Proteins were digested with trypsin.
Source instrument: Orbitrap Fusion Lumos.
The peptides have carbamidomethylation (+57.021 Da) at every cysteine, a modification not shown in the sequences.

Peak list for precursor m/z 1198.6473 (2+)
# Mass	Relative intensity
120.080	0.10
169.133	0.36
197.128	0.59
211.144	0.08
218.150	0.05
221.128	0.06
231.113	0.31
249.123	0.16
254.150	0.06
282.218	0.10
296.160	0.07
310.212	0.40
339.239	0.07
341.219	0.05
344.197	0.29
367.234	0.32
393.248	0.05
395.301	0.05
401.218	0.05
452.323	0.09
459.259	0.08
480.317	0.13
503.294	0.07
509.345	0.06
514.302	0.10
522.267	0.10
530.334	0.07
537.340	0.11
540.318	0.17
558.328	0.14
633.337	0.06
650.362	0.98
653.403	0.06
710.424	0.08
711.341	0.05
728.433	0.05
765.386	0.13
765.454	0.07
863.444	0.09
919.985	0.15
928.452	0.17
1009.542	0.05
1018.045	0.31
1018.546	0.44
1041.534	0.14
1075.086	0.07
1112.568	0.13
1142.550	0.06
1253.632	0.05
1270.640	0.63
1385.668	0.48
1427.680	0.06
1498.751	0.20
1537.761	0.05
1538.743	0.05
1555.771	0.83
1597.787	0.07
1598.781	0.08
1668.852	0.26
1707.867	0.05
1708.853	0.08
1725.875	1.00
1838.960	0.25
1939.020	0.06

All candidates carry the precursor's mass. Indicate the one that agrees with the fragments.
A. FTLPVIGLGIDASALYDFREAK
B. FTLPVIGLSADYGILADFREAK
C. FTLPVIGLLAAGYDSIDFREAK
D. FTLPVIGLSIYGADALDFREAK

Choose A, FTLPVIGLGIDASALYDFREAK. Matched b and y ions by option: 21 for A, 15 for B, 15 for C and 15 for D.

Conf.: 99%
Explained peaks:
F immonium: 120.08
internal PV-CO: 169.13
internal PV: 197.13
internal LP: 211.14
y2: 218.15
a2: 221.13
b2-H2O: 231.11
b2: 249.12
internal LPV: 310.21
internal IGLG: 341.22
b3-H2O: 344.20
internal PVIG: 367.23
b4: 459.26
internal PVIGL: 480.32
y4: 503.29
a5: 530.33
internal PVIGLG: 537.34
b5-H2O: 540.32
b5: 558.33
y5-NH3: 633.34
y5: 650.36
b6-H2O: 653.40
b7-H2O: 710.42
b7: 728.43
y6: 765.39
y16++: 863.44
y17++: 919.99
y7: 928.45
y19++: 1018.05
y19++ 13C: 1018.55
y8: 1041.53
y9: 1112.57
y11: 1270.64
y12: 1385.67
y13: 1498.75
y14-H2O: 1537.76
y14-NH3: 1538.74
y14: 1555.77
y15: 1668.85
y16-H2O: 1707.87
y16-NH3: 1708.85
y16: 1725.88
y17: 1838.96